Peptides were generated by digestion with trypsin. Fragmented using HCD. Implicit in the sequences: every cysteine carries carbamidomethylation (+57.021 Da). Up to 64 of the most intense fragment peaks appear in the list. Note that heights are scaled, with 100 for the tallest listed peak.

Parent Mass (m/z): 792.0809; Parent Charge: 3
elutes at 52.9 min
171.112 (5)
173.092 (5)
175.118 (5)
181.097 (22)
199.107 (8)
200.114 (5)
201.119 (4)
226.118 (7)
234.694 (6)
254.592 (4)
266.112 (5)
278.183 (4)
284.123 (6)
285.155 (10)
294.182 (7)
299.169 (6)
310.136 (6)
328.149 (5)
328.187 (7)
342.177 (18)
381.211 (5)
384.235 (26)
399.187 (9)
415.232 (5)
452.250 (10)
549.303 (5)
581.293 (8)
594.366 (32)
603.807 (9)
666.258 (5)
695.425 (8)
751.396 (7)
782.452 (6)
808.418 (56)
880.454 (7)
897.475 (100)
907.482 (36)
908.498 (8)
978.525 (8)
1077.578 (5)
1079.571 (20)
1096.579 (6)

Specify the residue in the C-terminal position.
Lysine, symbol K.

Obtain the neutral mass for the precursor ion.
It comes to 2373.221 Da, via (m/z − 1.00728) × 3.

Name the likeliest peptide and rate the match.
{"[Carbamyl]-RLAPITSDPTEATAVGAVEASFK": "confident, 99%"}

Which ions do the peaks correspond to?
ion	m/z
y2	294.182
y3	381.211
y4	452.250
y5	581.293
y7	751.396
y8	808.418
y9	907.482
y10	978.525
y11	1079.571
b1	200.114
b3	384.235
b5	594.366
b6	695.425
b7	782.452
b8	897.475
b8-NH3	880.454
b10-H2O	1077.578
b11-H2O++	603.807
int AV	171.112
int AT	173.092
int PT-H2O	181.097
int PT	199.107
int AVGA	299.169
int PTE-H2O	310.136
int PTE	328.149
int PTEA	399.187

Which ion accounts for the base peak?
The peak at m/z 897.475 comes from b8, that is, the first 8 residues (RLAPITSD), charge 1+.

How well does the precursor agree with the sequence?
The calculated m/z equals 792.0798; accordingly, the error equals +1.4 ppm.

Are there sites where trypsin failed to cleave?
Uncut after R1; total 1.